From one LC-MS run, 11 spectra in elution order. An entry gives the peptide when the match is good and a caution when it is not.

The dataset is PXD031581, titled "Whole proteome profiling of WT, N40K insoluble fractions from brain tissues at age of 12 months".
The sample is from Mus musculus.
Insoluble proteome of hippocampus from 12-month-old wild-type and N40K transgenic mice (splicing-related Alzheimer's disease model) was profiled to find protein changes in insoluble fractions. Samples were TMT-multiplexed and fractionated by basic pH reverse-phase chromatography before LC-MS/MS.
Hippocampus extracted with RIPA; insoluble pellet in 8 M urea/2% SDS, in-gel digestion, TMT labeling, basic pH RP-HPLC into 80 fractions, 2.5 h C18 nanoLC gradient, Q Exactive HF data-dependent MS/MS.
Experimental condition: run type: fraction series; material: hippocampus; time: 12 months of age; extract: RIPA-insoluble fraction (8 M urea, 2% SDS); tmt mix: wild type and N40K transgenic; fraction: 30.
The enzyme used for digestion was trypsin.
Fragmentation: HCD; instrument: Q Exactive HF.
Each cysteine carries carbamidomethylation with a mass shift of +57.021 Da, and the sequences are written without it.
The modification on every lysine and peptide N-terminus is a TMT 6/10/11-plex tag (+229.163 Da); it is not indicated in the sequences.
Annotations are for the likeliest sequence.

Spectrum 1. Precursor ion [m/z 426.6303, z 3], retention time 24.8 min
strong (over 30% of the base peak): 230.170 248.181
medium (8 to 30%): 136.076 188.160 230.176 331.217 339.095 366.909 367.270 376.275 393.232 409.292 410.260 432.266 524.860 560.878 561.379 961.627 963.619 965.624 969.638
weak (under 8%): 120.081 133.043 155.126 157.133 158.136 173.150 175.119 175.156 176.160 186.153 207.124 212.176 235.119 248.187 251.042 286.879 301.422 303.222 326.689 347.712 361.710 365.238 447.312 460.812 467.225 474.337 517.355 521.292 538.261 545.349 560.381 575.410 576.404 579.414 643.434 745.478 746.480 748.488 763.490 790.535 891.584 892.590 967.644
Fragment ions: nothing assigned
Candidate peptides: no reliable match

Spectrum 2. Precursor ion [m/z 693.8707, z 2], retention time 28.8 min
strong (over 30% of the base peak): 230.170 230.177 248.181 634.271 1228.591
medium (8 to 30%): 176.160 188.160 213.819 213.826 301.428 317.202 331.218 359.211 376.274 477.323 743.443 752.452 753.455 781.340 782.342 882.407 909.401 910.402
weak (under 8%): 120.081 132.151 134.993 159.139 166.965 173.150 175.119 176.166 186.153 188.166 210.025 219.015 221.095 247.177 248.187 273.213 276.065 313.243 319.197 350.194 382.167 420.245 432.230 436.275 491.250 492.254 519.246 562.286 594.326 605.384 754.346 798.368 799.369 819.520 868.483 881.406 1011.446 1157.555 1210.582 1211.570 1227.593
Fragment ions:
230.170: whole tag
331.218: a1
359.211: b1
376.274: y1
477.323: y2
605.384: y3
910.402: b5
1011.446: b6
Candidate peptides:
1. EYMEQTK (0.35)

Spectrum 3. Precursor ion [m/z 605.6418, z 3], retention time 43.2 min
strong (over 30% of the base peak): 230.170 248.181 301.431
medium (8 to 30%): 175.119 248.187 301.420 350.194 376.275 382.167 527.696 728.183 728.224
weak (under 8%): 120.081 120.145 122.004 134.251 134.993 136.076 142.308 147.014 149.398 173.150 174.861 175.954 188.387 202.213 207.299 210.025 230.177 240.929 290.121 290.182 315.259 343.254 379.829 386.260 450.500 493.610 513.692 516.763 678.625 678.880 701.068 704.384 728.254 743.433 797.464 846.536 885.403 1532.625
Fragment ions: nothing assigned
Candidate peptides: none found

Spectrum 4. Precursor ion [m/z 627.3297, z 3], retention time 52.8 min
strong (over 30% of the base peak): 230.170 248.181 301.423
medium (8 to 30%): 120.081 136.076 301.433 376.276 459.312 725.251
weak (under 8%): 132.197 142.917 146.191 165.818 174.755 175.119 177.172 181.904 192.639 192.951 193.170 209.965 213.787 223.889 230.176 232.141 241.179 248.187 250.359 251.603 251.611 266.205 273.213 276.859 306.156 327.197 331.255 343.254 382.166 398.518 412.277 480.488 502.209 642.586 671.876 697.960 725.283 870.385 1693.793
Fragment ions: nothing assigned
Candidate peptides: none found

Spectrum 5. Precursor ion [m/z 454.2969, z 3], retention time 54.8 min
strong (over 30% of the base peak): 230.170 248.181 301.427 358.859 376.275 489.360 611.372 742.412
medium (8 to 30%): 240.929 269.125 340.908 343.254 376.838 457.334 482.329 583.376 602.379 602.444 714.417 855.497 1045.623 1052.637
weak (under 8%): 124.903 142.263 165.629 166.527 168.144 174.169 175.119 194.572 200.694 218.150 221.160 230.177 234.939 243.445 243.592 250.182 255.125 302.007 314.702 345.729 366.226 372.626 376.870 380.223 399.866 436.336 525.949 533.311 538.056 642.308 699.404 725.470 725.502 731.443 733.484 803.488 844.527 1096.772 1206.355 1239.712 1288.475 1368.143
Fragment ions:
230.170: whole tag
250.182: b2^2+
314.702: b3^2+
343.254: b1
376.275: y1
380.223: b4^2+
482.329: b2-NH3
489.360: y2
602.444: y3
611.372: b3-NH3
733.484: y4
742.412: b4-NH3
855.497: b5-NH3
Candidate peptides:
1. IREMILK (0.75)
2. LREMILK (0.15)
These differ only by I and L, which have the same mass.

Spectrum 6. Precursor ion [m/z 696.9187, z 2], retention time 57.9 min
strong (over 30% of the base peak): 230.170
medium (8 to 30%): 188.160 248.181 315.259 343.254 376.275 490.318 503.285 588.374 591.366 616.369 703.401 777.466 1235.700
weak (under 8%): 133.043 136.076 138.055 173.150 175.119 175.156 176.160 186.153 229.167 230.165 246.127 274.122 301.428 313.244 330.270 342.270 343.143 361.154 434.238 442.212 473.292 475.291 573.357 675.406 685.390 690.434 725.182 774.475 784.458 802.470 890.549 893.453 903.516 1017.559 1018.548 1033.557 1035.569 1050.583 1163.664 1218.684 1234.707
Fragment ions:
133.043: imm(C(cam))
230.170: whole tag
246.127: int CL-CO
274.122: int CL
315.259: a1
343.143: int CLS-H2O
343.254: b1
361.154: int CLS
376.275: y1
473.292: y2-NH3
475.291: a2
490.318: y2
503.285: b2
588.374: a3
616.369: b3
675.406: a4
685.390: b4-H2O
690.434: y4
703.401: b4
777.466: y5
890.549: y6
903.516: b6
1017.559: b7
1033.557: y7-NH3
1050.583: y7
Candidate peptides:
1. ICLSSLNK (0.35)
2. ICLSSNLK (0.20)
3. ICISSNLK (0.20)

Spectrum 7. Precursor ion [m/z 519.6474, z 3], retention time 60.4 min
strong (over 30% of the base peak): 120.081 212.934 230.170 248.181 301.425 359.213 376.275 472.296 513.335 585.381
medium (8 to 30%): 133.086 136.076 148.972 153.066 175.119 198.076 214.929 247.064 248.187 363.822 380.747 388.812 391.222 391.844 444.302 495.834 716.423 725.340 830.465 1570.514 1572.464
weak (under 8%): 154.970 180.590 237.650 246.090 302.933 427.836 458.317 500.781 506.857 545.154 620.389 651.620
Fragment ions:
230.170: whole tag
359.213: b1
376.275: y1
444.302: a2
472.296: b2
513.335: y2
585.381: b3
716.423: b4
830.465: b5
Candidate peptides:
1. EILMNTLHK (0.95)
PTMs: only the fixed ones | Theoretical neutral mass: 1555.9162 Da | Precursor mass error: +2.7 ppm | Share of listed intensity explained: 43% | Bonds covered: 7 of 8

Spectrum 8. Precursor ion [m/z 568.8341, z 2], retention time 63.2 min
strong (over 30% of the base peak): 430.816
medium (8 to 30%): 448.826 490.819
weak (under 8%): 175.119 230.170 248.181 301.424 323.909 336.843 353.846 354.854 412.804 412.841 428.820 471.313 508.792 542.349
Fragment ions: nothing assigned
Candidate peptides: no confident match

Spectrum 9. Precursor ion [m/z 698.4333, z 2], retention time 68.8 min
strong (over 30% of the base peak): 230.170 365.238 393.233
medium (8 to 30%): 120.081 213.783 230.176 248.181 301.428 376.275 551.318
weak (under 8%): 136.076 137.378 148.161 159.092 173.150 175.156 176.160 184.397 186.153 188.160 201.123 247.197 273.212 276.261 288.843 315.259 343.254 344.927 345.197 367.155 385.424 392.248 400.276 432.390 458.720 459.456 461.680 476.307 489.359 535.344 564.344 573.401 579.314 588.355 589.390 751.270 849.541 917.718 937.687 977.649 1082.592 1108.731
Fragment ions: nothing assigned
Candidate peptides: unassigned

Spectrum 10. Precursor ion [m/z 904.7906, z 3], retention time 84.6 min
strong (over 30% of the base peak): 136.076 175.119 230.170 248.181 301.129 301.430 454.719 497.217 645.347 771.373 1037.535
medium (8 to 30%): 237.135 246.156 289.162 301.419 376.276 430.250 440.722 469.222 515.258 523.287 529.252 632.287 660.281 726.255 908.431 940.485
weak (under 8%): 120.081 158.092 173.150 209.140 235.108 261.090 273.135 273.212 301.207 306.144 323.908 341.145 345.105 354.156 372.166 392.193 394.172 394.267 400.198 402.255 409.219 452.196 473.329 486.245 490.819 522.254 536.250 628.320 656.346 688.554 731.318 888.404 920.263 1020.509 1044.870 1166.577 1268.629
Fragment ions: nothing assigned
Candidate peptides: no reliable match

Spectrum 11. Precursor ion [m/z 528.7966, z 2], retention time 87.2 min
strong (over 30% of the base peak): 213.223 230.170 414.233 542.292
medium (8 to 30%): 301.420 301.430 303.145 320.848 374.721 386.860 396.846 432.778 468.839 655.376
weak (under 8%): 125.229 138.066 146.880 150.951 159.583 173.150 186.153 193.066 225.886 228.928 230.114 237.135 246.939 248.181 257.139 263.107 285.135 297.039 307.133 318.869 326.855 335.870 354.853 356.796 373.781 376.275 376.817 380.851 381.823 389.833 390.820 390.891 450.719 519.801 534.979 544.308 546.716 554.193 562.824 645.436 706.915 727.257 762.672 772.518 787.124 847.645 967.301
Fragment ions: nothing assigned
Candidate peptides: no peptide assigned